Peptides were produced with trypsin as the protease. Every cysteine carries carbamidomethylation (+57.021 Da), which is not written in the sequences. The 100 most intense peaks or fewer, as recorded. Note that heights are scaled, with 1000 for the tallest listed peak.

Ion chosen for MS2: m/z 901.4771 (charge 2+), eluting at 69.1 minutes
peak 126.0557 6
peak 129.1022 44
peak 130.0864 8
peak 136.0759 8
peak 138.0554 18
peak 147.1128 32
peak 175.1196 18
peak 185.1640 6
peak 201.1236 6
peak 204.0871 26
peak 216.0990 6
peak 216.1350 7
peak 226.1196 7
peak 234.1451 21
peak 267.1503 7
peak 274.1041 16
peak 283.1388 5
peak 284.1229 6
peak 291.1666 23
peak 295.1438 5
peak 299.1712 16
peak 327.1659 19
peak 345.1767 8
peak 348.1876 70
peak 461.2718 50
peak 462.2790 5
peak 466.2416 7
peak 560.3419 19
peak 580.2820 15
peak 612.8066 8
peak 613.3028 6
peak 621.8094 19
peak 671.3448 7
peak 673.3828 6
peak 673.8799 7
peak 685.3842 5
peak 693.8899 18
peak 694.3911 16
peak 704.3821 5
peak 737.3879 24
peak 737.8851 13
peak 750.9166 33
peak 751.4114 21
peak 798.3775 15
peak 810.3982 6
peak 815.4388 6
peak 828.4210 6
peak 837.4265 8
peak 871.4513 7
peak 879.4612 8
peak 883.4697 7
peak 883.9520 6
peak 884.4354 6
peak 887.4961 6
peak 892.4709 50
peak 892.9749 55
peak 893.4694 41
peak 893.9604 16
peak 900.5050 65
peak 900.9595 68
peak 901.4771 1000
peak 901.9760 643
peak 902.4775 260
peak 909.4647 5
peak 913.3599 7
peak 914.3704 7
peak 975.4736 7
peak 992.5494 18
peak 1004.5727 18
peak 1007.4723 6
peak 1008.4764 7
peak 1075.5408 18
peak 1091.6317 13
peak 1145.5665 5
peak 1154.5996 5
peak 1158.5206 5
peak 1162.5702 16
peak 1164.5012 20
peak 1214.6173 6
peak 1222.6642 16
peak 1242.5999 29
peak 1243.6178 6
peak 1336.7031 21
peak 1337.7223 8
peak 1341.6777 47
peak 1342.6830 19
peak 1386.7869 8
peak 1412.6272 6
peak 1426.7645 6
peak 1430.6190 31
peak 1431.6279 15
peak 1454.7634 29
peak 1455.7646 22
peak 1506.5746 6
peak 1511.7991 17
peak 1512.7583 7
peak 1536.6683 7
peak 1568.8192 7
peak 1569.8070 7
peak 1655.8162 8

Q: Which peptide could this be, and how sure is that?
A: ATENPERPFTVVLGGSK, firm, 99%

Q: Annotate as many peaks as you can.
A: 147.1128 y1, 234.1451 y2, 291.1666 y3, 348.1876 y4, 461.2718 y5, 560.3419 y6, 1004.5727 y10, 1386.7869 y13, 693.8899 y13++, 750.9166 y14++, 815.4388 y15++, 798.3775 b7, 1242.5999 b11, 621.8094 b11++, 1341.6777 b12, 671.3448 b12++, 1454.7634 b13, 1511.7991 b14, 1568.8192 b15, 1655.8162 b16, 828.4210 b16++, 129.1022 y1-H2O, 130.0864 y1-NH3, 216.1350 y2-H2O, 685.3842 y13-NH3++, 284.1229 b3-H2O, 612.8066 b11-H2O++, 1214.6173 a11, 1426.7645 a13, 892.4709 precursor-H2O++, 901.4771 precursor++, 201.1236 int. TV, 462.2790 y5 13C, 613.3028 b11-H2O++ 13C, 694.3911 y13++ 13C, 751.4114 y14++ 13C, 892.9749 precursor-H2O++ 13C, 893.4694 precursor-H2O++ 13C2, 901.9760 precursor++ 13C, 902.4775 precursor++ 13C2, 1342.6830 b12 13C, 1455.7646 b13 13C

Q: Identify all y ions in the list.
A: y1, y2, y3, y4, y5, y6, y10, y13, y14 and y15.

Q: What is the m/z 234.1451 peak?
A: The ion at m/z 234.1451 is y2, corresponding to the last 2 residues (SK), charge 1+.

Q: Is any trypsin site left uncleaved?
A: None.